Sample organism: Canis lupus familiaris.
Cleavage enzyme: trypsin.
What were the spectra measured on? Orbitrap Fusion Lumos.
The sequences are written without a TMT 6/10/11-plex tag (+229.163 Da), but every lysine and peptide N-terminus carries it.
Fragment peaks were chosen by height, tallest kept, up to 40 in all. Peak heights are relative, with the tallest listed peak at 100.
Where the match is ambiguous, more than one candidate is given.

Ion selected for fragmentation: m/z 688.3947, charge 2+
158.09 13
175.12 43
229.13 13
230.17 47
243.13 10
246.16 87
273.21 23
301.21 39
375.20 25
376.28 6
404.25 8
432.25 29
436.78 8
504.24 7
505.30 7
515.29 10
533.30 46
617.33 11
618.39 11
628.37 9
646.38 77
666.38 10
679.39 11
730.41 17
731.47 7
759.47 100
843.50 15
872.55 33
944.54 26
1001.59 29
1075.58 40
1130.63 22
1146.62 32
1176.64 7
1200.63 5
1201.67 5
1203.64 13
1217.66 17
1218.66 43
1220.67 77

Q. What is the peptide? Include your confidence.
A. AMTILLEEAR
Confidence: very strong

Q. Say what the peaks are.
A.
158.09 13 y1-NH3
175.12 43 y1
229.13 13 y2-NH3
230.17 47 intact tag
243.13 10 internal-LE
246.16 87 y2
273.21 23 a1
301.21 39 b1
375.20 25 y3
376.28 6 none
404.25 8 a2
432.25 29 b2
436.78 8 none
504.24 7 y4
505.30 7 a3
515.29 10 b3-H2O
533.30 46 b3
617.33 11 y5
618.39 11 a4
628.37 9 b4-H2O
646.38 77 b4
666.38 10 none
679.39 11 parent-H2O 2+
730.41 17 y6
731.47 7 a5
759.47 100 b5
843.50 15 y7
872.55 33 b6
944.54 26 y8
1001.59 29 b7
1075.58 40 y9
1130.63 22 b8
1146.62 32 none
1176.64 7 none
1200.63 5 none
1201.67 5 b9
1203.64 13 none
1217.66 17 none
1218.66 43 none
1220.67 77 none

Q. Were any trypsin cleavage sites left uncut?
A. No, none.

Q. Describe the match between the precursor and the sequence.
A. Error in ppm: +0.3 (calculated m/z 688.3945).